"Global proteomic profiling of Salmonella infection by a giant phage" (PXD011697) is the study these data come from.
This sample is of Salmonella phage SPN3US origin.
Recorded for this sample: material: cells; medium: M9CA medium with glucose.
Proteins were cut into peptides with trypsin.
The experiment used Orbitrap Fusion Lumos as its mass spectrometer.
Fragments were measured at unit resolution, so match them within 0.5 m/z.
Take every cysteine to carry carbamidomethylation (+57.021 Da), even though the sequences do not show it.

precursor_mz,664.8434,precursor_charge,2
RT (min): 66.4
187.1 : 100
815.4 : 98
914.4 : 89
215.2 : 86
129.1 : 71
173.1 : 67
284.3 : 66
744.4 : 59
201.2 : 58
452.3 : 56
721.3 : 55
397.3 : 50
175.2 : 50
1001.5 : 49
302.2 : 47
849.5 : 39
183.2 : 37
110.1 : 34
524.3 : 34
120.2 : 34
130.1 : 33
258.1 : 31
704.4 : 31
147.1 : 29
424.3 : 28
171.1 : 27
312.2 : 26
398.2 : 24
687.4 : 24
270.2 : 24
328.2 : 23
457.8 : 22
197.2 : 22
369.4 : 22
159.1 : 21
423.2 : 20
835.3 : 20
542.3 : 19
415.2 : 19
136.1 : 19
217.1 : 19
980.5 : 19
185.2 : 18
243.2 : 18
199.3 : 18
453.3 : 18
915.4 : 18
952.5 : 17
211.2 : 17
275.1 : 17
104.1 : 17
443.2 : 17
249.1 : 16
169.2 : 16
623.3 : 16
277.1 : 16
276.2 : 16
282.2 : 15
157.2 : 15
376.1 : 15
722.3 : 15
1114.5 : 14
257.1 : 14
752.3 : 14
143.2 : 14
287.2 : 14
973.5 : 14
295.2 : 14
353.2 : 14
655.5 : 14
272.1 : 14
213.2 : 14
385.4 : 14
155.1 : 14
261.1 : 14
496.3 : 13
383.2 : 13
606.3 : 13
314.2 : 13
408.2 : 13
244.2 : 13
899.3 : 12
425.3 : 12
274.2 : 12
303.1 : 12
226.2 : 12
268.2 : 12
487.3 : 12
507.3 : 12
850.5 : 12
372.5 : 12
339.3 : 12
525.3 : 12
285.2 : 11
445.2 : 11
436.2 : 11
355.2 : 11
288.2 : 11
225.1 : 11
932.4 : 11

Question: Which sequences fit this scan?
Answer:
#1 DVLSVAGPFMHR	firm

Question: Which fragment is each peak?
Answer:
mz,ion
175.2,y1
312.2,y2
443.2,y3
687.4,y5
744.4,y6
815.4,y7
408.2,y7++
914.4,y8
457.8,y8++
1001.5,y9
1114.5,y10
215.2,b2
328.2,b3
415.2,b4
295.2,y2-NH3
197.2,b2-H2O
397.3,b4-H2O
496.3,b5-H2O
187.1,a2
104.1,imm(M)
110.1,imm(H)
120.2,imm(F)
915.4,y8 13C

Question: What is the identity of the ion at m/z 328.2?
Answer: The m/z 328.2 peak is b3, meaning the first 3 residues (DVL), charge 1+.

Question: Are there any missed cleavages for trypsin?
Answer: None present.